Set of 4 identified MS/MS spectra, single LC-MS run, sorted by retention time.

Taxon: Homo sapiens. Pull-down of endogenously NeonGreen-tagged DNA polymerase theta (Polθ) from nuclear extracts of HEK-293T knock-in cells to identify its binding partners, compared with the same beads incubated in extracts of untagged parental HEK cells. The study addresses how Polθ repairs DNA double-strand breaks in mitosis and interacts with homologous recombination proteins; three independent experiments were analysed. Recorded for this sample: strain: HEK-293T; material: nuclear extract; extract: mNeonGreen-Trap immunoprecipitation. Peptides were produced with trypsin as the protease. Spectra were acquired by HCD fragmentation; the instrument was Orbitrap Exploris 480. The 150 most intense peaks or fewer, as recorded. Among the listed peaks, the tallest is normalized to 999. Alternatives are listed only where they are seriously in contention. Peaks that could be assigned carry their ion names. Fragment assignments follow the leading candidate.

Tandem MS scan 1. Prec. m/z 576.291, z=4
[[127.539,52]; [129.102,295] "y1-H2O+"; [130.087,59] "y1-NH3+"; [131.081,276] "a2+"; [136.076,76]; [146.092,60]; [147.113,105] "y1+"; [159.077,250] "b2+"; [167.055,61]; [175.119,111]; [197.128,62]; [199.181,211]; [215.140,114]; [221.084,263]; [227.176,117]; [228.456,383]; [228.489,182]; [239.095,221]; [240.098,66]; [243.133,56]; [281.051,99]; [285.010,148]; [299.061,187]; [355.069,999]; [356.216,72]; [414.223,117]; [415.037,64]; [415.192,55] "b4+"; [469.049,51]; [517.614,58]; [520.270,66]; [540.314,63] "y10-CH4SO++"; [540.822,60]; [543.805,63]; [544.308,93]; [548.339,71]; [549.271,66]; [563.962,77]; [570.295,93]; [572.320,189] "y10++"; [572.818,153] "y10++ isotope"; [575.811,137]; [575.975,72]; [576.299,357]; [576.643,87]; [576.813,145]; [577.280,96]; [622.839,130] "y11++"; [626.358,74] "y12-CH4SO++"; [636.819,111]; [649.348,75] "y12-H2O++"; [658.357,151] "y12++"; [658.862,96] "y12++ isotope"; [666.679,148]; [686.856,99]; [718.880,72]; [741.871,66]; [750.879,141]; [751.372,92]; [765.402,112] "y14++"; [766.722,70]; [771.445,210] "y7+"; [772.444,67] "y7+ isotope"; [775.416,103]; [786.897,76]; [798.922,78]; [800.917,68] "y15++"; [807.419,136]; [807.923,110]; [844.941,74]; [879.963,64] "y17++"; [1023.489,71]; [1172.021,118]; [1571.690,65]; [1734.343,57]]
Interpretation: SAQQEASADVATPKM[Oxidation]PGQSVRK
Match confidence: 0.90
Other candidates: nothing close
Mods: oxidation on M15
Calculated mass: 2301.1383 Da
Cleavages seen: 10 of 21
From protein: Protein ELYS (AHCTF1, Q8WYP5)
Protein positions: 1753-1774

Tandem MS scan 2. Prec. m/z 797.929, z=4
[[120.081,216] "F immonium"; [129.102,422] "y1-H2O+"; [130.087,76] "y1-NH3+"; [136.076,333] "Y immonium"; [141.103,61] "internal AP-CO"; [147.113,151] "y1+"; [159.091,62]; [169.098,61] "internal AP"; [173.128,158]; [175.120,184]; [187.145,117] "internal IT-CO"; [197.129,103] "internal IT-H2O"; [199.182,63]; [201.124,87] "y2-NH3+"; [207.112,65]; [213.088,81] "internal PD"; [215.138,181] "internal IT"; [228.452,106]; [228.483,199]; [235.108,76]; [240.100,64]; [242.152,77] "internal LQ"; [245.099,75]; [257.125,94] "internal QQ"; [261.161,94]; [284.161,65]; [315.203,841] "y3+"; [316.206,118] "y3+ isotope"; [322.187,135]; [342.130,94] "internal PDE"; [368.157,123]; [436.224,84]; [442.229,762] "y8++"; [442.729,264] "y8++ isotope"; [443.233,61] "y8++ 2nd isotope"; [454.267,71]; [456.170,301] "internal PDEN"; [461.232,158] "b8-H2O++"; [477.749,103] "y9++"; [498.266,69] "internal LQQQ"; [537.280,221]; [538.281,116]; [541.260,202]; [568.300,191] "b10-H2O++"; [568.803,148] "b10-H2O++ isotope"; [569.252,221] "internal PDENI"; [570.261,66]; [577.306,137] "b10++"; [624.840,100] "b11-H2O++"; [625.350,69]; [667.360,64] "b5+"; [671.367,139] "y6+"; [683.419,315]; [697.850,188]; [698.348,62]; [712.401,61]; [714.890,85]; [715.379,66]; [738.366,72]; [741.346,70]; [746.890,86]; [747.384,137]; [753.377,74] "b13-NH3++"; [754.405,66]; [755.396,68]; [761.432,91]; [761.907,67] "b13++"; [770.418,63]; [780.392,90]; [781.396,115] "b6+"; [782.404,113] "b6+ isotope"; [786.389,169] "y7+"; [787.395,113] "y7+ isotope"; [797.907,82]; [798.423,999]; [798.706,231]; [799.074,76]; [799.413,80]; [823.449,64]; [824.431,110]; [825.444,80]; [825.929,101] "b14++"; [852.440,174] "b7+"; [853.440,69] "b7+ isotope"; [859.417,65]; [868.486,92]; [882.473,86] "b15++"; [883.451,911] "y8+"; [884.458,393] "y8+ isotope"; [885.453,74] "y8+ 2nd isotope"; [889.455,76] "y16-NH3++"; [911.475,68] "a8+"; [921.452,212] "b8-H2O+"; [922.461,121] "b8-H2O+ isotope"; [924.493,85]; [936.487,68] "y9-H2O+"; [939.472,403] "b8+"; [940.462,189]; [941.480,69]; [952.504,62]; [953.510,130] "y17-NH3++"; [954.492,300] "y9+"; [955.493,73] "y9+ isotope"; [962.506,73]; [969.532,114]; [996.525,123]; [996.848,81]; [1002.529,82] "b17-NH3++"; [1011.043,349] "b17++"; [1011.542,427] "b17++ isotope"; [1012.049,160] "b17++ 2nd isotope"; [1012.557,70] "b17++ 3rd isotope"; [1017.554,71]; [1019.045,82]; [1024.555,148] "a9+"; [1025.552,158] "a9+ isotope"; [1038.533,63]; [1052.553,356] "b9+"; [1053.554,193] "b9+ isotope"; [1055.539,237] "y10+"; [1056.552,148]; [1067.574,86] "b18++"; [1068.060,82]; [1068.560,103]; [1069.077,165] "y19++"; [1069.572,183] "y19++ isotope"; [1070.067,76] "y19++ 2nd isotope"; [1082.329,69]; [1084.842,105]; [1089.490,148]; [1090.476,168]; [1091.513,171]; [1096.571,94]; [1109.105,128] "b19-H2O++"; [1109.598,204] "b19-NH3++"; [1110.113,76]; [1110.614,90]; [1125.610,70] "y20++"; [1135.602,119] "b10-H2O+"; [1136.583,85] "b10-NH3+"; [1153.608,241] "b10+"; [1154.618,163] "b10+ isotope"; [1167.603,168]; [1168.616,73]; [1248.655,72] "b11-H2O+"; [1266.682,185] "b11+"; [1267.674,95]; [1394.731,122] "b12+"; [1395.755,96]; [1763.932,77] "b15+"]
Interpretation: VFRTYNASITLQQQLKELTAPDENIPAK
Match confidence: 0.99
Other candidates: nothing close
Mods: none
Calculated mass: 3187.6877 Da
Cleavages seen: 19 of 27
From protein: DNA topoisomerase 1 (TOP1, P11387)
Protein positions: 588-615

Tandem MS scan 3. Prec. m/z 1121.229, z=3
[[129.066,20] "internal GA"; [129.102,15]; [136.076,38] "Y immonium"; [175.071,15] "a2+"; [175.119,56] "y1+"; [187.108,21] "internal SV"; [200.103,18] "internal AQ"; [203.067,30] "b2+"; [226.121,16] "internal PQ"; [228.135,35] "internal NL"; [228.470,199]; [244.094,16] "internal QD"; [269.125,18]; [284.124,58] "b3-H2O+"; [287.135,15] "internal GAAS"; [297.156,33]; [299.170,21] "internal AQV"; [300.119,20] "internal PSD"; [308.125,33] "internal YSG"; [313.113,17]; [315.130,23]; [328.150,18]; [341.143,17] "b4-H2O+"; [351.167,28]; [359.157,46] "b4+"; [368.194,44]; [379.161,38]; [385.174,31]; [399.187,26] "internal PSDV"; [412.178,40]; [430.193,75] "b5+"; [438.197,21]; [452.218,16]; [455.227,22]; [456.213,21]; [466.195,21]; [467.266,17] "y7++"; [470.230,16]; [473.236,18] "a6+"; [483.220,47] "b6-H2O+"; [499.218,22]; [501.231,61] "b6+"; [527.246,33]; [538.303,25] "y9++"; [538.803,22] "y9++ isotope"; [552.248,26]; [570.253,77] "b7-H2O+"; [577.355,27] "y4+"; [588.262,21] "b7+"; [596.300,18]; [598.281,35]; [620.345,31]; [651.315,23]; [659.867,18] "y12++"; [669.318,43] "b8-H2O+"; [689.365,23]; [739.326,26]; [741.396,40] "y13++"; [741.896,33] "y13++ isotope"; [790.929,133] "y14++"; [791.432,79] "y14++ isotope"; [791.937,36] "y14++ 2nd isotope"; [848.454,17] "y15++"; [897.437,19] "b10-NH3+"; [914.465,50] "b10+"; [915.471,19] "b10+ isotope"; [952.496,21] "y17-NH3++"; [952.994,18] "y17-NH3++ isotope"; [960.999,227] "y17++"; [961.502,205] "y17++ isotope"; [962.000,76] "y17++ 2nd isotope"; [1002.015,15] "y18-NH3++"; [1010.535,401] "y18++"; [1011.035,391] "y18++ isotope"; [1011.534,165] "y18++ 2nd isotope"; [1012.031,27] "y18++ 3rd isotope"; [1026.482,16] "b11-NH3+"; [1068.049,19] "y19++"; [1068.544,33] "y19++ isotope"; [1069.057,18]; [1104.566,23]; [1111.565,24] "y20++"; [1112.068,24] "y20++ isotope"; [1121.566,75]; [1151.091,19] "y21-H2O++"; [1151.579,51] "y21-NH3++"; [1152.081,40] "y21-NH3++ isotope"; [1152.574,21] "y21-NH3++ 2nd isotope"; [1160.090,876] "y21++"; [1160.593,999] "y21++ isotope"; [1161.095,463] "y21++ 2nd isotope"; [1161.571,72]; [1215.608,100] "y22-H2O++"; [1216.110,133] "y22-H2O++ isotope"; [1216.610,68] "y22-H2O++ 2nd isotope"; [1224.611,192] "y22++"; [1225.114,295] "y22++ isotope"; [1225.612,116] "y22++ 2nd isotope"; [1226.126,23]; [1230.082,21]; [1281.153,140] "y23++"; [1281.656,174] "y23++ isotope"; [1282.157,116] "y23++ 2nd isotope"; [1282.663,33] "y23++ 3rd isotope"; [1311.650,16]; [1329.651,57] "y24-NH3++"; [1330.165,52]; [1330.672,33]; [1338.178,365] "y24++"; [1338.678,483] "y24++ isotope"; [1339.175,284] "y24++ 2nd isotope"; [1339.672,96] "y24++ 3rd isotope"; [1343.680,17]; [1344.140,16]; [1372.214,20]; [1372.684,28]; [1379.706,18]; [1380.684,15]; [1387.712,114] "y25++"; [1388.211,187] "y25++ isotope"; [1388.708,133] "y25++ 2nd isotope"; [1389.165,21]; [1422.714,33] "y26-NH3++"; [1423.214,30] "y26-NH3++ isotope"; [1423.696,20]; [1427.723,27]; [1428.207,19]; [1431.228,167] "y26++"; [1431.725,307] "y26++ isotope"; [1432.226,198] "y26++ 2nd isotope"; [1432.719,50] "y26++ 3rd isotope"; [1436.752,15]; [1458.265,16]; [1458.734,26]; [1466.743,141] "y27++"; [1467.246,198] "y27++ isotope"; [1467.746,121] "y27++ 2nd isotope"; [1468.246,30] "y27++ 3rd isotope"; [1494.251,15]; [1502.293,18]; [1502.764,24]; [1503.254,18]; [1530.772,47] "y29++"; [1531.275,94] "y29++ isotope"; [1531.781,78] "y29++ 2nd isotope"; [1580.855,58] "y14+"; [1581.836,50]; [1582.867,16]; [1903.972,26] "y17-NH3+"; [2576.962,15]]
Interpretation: DSVGAASVNLEPSDVPQDVYSGVAAQVEVFRR
Match confidence: 0.99
Other candidates: nothing close
Mods: none
Calculated mass: 3360.6586 Da
Cleavages seen: 22 of 31
From protein: DNA-directed RNA polymerase, mitochondrial (POLRMT, O00411)
Protein positions: 937-968

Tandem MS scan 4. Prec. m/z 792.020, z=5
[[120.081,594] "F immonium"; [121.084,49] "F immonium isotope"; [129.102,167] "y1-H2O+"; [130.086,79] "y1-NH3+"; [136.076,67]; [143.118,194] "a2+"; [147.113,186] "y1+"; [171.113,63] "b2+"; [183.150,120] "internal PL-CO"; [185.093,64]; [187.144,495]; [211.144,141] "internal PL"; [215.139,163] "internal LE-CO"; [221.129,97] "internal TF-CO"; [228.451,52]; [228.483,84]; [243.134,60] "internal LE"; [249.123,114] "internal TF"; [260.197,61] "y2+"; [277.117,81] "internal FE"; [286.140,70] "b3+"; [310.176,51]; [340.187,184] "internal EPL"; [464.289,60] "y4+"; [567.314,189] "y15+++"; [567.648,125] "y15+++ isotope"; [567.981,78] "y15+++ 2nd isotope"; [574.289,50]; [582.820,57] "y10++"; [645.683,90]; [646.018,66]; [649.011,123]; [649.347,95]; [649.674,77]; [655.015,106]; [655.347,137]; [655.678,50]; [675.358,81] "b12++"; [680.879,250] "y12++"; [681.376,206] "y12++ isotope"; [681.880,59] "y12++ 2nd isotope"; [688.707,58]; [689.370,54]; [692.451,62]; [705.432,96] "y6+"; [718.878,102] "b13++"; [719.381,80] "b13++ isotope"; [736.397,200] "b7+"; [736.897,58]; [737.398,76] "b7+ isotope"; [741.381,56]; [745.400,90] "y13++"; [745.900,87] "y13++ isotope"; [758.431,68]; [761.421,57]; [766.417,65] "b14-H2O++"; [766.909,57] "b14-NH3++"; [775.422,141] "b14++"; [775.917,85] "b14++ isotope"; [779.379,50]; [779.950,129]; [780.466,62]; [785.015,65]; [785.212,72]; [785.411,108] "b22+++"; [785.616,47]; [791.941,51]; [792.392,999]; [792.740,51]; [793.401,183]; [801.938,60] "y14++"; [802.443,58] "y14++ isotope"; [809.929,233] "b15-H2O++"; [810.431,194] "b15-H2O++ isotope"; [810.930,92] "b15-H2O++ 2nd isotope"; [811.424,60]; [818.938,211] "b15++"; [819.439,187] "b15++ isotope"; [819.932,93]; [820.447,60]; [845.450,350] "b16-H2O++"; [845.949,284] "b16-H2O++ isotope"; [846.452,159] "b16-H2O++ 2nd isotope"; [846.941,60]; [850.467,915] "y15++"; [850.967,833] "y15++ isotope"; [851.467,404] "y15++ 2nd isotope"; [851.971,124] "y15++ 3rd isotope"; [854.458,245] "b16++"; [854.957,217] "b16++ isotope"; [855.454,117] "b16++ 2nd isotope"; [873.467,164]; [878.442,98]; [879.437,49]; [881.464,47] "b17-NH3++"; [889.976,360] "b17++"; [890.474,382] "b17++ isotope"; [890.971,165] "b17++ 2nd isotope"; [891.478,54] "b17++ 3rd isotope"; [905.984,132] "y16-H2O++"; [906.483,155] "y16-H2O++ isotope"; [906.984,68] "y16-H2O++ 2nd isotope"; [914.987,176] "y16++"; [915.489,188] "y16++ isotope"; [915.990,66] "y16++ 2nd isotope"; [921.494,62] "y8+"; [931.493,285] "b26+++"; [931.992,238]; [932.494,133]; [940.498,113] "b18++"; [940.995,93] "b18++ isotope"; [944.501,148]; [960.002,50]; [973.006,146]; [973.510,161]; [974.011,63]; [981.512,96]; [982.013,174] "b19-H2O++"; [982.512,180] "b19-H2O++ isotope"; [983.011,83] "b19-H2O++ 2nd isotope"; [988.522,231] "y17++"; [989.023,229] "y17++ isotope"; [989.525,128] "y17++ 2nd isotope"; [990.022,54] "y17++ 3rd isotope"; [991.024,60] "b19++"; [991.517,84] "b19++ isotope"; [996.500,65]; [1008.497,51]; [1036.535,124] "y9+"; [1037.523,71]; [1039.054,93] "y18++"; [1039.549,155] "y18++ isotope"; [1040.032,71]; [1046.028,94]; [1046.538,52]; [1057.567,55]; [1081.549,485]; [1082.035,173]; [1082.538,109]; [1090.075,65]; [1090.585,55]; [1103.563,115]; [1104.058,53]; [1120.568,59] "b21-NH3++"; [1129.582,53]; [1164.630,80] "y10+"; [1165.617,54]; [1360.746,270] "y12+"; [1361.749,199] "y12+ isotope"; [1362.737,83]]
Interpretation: GLDISHISQRLESLSAATTFEPLEPVKDTDIQGFLK
Match confidence: 0.99
Other candidates: nothing close
Mods: none
Calculated mass: 3955.0579 Da
Cleavages seen: 23 of 35
From protein: Nuclear pore complex protein Nup93 (NUP93, Q8N1F7)
Protein positions: 68-103